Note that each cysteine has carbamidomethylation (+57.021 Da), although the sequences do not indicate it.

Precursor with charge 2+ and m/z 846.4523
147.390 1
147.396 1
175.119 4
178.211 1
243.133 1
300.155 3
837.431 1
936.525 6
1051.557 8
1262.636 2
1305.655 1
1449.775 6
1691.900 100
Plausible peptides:
* LEGILDDRYTELVR	90%
Error: +0.6 ppm
Bonds covered: 5 of 13
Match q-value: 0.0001
Protein: Atlastin-like isoform X1 (LOC113501762, A0A7E5WDP5)
Position in protein: 651-664
Neutral mass: 1690.890 Da
Order not fixed by the main ion series: L1-E2, I4-D6, R8-V13
Assigned peaks: 175.119 -> y1, 243.133 -> b2, 300.155 -> b3, 936.525 -> y7, 1051.557 -> y8, 1262.636 -> y10-NH3, 1449.775 -> y12, 1691.900 -> precursor

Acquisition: The study's record names Spodoptera frugiperda and Trichoplusia ni. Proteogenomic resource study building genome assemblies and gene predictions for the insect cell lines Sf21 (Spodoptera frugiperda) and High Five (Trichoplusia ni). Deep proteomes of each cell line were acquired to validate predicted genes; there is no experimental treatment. Conditions of this sample: strain: High Five; material: cells; extract: tryptic peptides, high pH reversed-phase prefractionated; method: MaxQuant Andromeda peak list, HCD FTMS. enzyme=trypsin. These are deconvoluted peaks, so an ion of higher charge, the precursor included, can appear at its 1+ m/z.